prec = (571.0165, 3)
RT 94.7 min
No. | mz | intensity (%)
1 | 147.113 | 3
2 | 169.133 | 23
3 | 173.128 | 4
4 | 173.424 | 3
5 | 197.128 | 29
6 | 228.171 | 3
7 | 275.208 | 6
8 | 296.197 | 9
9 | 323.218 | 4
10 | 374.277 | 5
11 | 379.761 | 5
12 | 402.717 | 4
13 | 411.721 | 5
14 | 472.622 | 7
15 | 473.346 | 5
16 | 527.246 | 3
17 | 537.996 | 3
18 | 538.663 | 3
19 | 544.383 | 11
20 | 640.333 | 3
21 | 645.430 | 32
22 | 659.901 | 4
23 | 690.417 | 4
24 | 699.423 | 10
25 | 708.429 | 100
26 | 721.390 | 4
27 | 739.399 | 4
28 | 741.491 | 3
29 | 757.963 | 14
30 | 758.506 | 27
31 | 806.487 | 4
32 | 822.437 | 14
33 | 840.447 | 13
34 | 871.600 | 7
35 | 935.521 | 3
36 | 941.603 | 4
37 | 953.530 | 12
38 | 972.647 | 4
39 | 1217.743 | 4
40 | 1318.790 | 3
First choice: VPVPTGSTTILTAVVKK [confident]
Chemical formula: C78H139N19O23 | Monoisotopic mass: 1710.0291 Da | Precursor error: -0.8 ppm | Observed mass: 1710.028 Da
Explained peaks: 147.113 is y1 | 169.133 is a2 | 197.128 is b2 | 228.171 is internal VK | 275.208 is y2 | 296.197 is b3 | 323.218 is y6²⁺ | 374.277 is y3 | 379.761 is y7²⁺ | 472.622 is y14³⁺ | 473.346 is y4 | 537.996 is y16³⁺ | 544.383 is y5 | 645.430 is y6 | 659.901 is y13²⁺ | 699.423 is y14-H2O²⁺ | 708.429 is y14²⁺ | 721.390 is b8-H2O | 739.399 is b8 | 741.491 is y7-NH3 | 757.963 is y15²⁺ | 758.506 is y7 | 806.487 is y16²⁺ | 822.437 is b9-H2O | 840.447 is b9 | 871.600 is y8 | 935.521 is b10-H2O | 953.530 is b10 | 972.647 is y9 | 1217.743 is y12 | 1318.790 is y13

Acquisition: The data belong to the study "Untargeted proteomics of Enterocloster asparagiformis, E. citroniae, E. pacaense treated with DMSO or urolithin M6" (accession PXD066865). Protein cleavage by trypsin. Data acquired on Orbitrap Fusion.